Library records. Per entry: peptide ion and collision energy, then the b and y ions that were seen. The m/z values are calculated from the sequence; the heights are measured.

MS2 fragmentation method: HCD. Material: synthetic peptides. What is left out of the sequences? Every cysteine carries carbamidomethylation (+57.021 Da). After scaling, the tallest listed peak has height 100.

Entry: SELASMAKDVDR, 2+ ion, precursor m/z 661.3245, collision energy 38
175.1190; 47 [y1+]
217.0819; 100 [b2+]
290.1459; 4 [y2+]
330.1660; 32 [b3+]
352.1903; 5 [y6++]
389.2143; 38 [y3+]
401.2031; 5 [b4+]
417.7105; 6 [y7++]
461.2266; 14 [y8++]
488.2351; 3 [b5+]
496.7451; 13 [y9++]
504.2412; 20 [y4+]
553.2872; 7 [y10++]
617.8085; 1 [y11++]
632.3362; 24 [y5+]
703.3734; 41 [y6+]
834.4138; 26 [y7+]
921.4459; 60 [y8+]
933.4346; 2 [b9+]
992.4830; 49 [y9+]
1105.5670; 16 [y10+]

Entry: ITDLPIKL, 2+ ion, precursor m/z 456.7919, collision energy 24
132.1019; 17 [y1+]
215.1390; 50 [b2+]
260.1969; 15 [y2+]
330.1660; 19 [b3+]
391.2445; 2 [b7++]
400.2498; 3 [y7++]
443.2500; 10 [b4+]
470.3337; 41 [y4+]
540.3028; 6 [b5+]
583.4178; 17 [y5+]
653.3868; 5 [b6+]
698.4447; 100 [y6+]
781.4818; 8 [b7+]
799.4924; 85 [y7+]

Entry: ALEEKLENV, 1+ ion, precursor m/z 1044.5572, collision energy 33
185.1284; 62 [b2+]
232.1292; 5 [y2+]
314.1711; 54 [b3+]
361.1718; 2 [y3+]
443.2137; 55 [b4+]
571.3086; 28 [b5+]
602.3508; 30 [y5+]
684.3926; 100 [b6+]
731.3934; 11 [y6+]
813.4352; 58 [b7+]
860.4360; 6 [y7+]
927.4782; 15 [b8+]

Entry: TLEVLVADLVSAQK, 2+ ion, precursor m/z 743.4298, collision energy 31
147.1128; 5 [y1+]
215.1390; 67 [b2+]
275.1714; 8 [y2+]
344.1816; 85 [b3+]
346.2085; 13 [y3+]
433.2405; 51 [y4+]
443.2500; 43 [b4+]
532.3090; 18 [y5+]
556.3341; 24 [b5+]
645.3930; 17 [y6+]
655.4025; 7 [b6+]
726.4396; 3 [b7+]
760.4199; 34 [y7+]
831.4570; 95 [y8+]
841.4666; 5 [b8+]
930.5255; 100 [y9+]
954.5506; 3 [b9+]
1043.6095; 79 [y10+]
1142.6780; 33 [y11+]
1271.7206; 30 [y12+]

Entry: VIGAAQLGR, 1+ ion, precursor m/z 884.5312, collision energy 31
175.1190; 100 [y1+]
232.1404; 19 [y2+]
270.1812; 32 [b3+]
341.2183; 35 [b4+]
345.2245; 23 [y3+]
412.2554; 21 [b5+]
540.3140; 63 [b6+]
653.3981; 42 [b7+]
672.3787; 17 [y7+]

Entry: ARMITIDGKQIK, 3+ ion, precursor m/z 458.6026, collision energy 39
147.1128; 43 [y1+]
180.0966; 2 [b3++]
228.1455; 64 [b2+]
258.6788; 2 [y4++]
260.1969; 17 [y2+]
287.1625; 21 [b5++]
287.1896; 14 [y5++]
344.7030; 4 [y6++]
359.1860; 79 [b3+]
388.2554; 24 [y3+]
472.2701; 94 [b4+]
516.3504; 6 [y4+]
557.8055; 7 [b10++]
573.3177; 100 [b5+]
686.4018; 8 [b6+]
688.3988; 54 [y6+]
801.4287; 29 [b7+]
858.4502; 8 [b8+]
902.5306; 2 [y8+]
986.5452; 7 [b9+]

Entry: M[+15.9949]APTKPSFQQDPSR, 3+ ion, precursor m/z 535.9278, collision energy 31
175.1190; 7 [y1+]
180.1055; 2 [y3++]
219.0798; 42 [b2+]
262.1510; 2 [y2+]
359.2037; 97 [y3+]
365.6776; 1 [y6++]
439.2118; 2 [y7++]
474.2307; 15 [y4+]
531.2542; 18 [y9++]
595.3016; 24 [y10++]
602.2892; 27 [y5+]
645.8255; 9 [y11++]
694.3519; 100 [y12++]
729.3600; 1 [b7+]
729.8704; 9 [y13++]
730.3478; 18 [y6+]
876.4284; 2 [b8+]
877.4163; 4 [y7+]
964.4483; 5 [y8+]
1061.5011; 63 [y9+]
1189.5961; 3 [y10+]

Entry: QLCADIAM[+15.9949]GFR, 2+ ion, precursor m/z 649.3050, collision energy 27
175.1190; 17 [y1+]
242.1499; 39 [b2+]
322.1874; 3 [y2+]
355.6863; 1 [y6++]
379.2088; 27 [y3+]
402.1806; 17 [b3+]
413.1998; 1 [y7++]
473.2177; 3 [b4+]
526.2442; 28 [y4+]
528.7337; 27 [y9++]
585.2758; 5 [y10++]
588.2446; 3 [b5+]
597.2814; 99 [y5+]
701.3287; 2 [b6+]
710.3654; 50 [y6+]
825.3923; 81 [y7+]
896.4294; 73 [y8+]
1056.4601; 100 [y9+]
1169.5442; 6 [y10+]

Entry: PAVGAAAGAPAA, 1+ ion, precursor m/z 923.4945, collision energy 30
169.0972; 35 [b2+]
258.1448; 26 [y3+]
268.1656; 24 [b3+]
325.1870; 46 [b4+]
329.1819; 29 [y4+]
386.2034; 22 [y5+]
396.2242; 92 [b5+]
467.2613; 100 [b6+]
538.2984; 69 [b7+]
595.3198; 74 [b8+]
666.3569; 35 [b9+]
763.4097; 25 [b10+]